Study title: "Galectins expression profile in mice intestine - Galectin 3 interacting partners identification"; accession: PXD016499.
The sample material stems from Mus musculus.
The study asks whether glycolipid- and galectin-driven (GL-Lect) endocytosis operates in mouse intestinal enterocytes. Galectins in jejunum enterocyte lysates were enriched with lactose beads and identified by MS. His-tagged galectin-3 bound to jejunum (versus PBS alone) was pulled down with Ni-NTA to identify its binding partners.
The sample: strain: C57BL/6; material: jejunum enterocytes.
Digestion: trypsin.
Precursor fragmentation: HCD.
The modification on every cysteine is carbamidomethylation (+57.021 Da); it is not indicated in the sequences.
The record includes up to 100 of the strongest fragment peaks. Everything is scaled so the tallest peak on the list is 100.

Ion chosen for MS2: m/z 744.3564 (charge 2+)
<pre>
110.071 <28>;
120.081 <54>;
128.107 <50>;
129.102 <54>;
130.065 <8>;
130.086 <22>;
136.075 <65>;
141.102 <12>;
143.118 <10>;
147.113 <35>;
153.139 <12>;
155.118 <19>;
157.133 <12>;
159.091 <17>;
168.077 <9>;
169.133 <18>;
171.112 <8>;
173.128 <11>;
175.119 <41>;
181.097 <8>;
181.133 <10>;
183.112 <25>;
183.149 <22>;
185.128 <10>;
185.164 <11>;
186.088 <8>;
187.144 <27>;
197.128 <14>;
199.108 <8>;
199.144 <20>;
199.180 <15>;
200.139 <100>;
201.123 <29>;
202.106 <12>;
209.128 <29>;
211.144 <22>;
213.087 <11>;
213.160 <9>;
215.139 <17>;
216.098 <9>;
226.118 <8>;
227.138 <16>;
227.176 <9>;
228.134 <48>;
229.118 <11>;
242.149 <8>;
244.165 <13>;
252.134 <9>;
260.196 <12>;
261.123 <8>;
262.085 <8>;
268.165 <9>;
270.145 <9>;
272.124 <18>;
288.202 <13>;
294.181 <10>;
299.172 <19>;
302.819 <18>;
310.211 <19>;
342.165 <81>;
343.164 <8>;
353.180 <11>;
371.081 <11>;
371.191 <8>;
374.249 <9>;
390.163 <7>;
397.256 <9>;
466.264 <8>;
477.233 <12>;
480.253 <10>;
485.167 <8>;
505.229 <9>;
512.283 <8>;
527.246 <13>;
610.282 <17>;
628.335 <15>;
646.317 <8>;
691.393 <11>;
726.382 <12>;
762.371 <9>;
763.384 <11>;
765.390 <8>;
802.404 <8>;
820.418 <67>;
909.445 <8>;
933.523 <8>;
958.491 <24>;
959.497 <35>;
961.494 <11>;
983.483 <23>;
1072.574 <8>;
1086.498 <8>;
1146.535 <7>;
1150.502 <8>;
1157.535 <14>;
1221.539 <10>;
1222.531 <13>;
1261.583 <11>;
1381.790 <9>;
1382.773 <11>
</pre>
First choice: [Acetyl]-LADYYPINSDFK
ID confidence: 0.85
Competing matches: something unlisted [0.15]
Mods: acetylation on the N-terminus | Chemical formula: C70H98N14O22 | Monoisotopic mass: 1486.6980 Da | Error: +0.2 ppm | Explained intensity: 35% | Backbone bonds with an ion: 7 of 11 | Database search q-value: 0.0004 | Source protein: Electrogenic sodium bicarbonate cotransporter 1 (Slc4a4, O88343) | Protein positions: 607-618 | Order not shown by the fragments: L1-A2, P6-I7, N8-D10
Peak labels:
  120.08 imm. F
  128.11 a1
  129.10 y1-H2O
  130.09 y1-NH3
  136.08 imm. Y
  147.11 y1
  199.14 a2
  209.13 b2-H2O
  227.14 b2
  294.18 y2
  342.17 b3
  353.18 y6-H2O^2
  477.23 a4
  505.23 b4
  527.25 PINSD internal
  610.28 y5
  802.40 y7-H2O
  820.42 y7
  983.48 y8
  1146.54 y9